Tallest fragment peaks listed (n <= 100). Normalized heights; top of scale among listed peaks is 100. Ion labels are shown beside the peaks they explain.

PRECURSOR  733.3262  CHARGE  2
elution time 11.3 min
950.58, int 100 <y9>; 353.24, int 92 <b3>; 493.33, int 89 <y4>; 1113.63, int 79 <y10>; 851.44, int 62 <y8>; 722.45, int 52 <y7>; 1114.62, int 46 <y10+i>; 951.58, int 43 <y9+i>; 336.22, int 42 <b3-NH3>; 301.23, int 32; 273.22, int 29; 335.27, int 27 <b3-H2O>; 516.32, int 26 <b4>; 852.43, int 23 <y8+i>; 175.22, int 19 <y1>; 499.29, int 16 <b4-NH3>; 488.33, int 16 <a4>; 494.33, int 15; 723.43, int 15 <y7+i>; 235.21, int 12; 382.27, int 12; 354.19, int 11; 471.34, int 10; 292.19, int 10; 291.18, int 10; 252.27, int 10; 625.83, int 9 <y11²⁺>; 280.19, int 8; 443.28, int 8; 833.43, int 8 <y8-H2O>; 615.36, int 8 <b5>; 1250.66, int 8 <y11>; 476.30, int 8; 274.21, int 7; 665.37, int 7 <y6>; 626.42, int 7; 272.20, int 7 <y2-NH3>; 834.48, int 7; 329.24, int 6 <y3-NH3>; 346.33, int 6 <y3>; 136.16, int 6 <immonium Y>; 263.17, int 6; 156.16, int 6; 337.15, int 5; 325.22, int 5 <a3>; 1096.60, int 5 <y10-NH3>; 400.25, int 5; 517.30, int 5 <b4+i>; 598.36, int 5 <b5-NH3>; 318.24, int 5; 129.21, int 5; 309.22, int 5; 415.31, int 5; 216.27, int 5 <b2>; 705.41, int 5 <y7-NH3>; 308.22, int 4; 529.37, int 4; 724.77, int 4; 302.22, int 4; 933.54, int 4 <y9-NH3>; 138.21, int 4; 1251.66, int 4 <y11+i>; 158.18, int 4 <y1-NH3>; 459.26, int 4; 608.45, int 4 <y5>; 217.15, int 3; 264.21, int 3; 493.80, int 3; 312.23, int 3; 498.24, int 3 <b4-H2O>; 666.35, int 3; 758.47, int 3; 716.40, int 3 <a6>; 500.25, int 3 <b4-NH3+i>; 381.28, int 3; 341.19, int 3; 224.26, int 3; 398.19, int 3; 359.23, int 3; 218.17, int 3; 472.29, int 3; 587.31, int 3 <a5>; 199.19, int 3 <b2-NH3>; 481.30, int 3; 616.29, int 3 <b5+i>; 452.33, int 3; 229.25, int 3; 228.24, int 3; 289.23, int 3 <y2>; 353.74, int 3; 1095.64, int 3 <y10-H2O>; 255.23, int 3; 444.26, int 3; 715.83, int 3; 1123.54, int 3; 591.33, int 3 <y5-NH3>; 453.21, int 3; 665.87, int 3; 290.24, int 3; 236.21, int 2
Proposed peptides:
#1 TNHYVEGGDFGNR - high
PTMs: none
Calculated mass: 1464.6382 Da
Error: -0.2 ppm
Matched intensity: 72%
Bond coverage: 11 of 12
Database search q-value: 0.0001
From protein: Large ribosomal subunit protein uL30 (107964351, A0A7M7IKY1)
Neutral mass: 1464.638 Da

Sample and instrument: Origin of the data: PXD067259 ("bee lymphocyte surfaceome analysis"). Sample source (organism): Apis mellifera. Recorded for this sample: material: hemocytes; extract: cell-surface tryptic shaving peptides. Cleaved with trypsin. These are HCD spectra acquired on Orbitrap Exploris 240. MS2 resolution: low (0.5 m/z tolerance).